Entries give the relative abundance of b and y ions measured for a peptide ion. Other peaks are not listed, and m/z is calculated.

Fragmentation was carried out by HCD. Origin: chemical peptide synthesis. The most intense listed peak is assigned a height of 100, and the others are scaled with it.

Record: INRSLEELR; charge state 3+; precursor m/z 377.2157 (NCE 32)
175.12 34 y1
236.14 2 b4++
288.20 51 y2
330.19 3 y5++
384.24 5 b3
417.25 19 y3
451.76 9 y7++
471.27 11 b4
508.78 100 y8++
546.29 22 y4
584.35 4 b5
659.37 5 y5
746.40 12 y6
842.44 4 b7

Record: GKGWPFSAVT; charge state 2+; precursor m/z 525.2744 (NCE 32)
120.07 62 y1
186.12 10 b2
219.13 19 y2
243.15 2 b3
337.18 2 b6++
380.69 4 b7++
416.21 11 b8++
429.22 20 b4
465.75 3 b9++
524.27 2 y5
526.28 3 b5
621.32 12 y6
673.35 6 b6
760.38 12 b7
831.41 100 b8
930.48 26 b9

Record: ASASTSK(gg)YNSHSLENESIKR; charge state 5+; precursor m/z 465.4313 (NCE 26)
159.08 100 b2
175.12 31 y1
252.17 14 y4++
416.30 14 y3
433.89 10 y11+++
471.91 16 y12+++
503.33 29 y4
526.26 70 y13+++
538.29 30 y9++
606.82 16 y10++
606.97 34 y14+++
635.99 83 y15+++
650.34 22 y11++
669.67 62 y16+++
698.68 58 y17+++
707.36 21 y12++
746.42 15 y6
788.89 54 y13++
875.46 12 y7
909.96 16 y14++
953.47 24 y15++

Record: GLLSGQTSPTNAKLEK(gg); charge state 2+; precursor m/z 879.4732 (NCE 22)
171.11 4 b2
261.16 41 y1
284.20 9 b3
371.23 11 b4
390.20 17 y2
428.25 4 b5
503.28 14 y3
507.78 1 y8++
556.31 15 b6
631.38 13 y4
657.36 23 b7
665.85 4 y11++
694.36 19 y12++
702.41 11 y5
737.88 48 y13++
744.39 25 b8
749.40 3 b15++
794.42 44 y14++
816.46 8 y6
841.44 3 b9
850.96 14 y15++
917.51 3 y7
942.49 5 b10
1014.56 100 y8
1056.53 4 b11
1101.59 55 y9
1127.57 10 b12
1202.64 46 y10
1255.66 11 b13
1330.70 8 y11
1368.75 16 b14
1387.72 16 y12
1474.75 13 y13
1497.79 29 b15

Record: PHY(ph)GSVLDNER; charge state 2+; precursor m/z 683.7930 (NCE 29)
175.12 12 y1
235.12 44 b2
418.20 25 y3
478.15 15 b3
533.23 8 y4
635.27 100 y10++
646.32 9 y5
721.27 6 b6
745.38 2 y6
834.35 8 b7
889.44 30 y8
949.38 16 b8
1132.47 63 y9
1192.47 7 b10